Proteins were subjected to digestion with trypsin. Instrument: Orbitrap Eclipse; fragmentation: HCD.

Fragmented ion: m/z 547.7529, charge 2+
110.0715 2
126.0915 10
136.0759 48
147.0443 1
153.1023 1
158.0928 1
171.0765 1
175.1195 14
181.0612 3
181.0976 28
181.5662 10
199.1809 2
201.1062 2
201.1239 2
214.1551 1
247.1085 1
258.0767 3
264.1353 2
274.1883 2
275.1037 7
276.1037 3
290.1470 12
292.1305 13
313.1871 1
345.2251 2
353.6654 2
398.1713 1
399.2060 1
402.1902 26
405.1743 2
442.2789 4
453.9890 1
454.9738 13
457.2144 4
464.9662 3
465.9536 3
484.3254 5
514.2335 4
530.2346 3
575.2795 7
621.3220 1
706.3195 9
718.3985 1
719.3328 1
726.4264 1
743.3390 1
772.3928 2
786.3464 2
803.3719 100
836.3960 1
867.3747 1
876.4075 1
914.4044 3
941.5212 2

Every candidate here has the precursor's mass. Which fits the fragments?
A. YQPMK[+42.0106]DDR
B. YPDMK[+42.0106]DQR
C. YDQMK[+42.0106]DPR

Pick A, YQPMK[+42.0106]DDR.

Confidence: 0.99
What each peak is:
| m/z | ion |
|---|---|
| 803.3719 | y_6 |
| 136.0759 | immonium Y |
| 402.1902 | y_6^2 |
| 175.1195 | y_1 |
| 292.1305 | b_2 |
| 290.1470 | y_2 |
| 126.0915 | immonium K(ac)-NH3 |
| 706.3195 | y_5 |
| 275.1037 | b_2-NH3 |
| 575.2795 | y_4 |
| 514.2335 | internal-PMK[+42.0106]D |
| 457.2144 | y_7-H2O^2 |
| 914.4044 | y_7-NH3 |
| 405.1743 | y_3 |
| 353.6654 | y_5^2 |
| 786.3464 | y_6-NH3 |
| 264.1353 | a_2 |
| 158.0928 | y_1-NH3 |
| 399.2060 | internal-PMK[+42.0106] |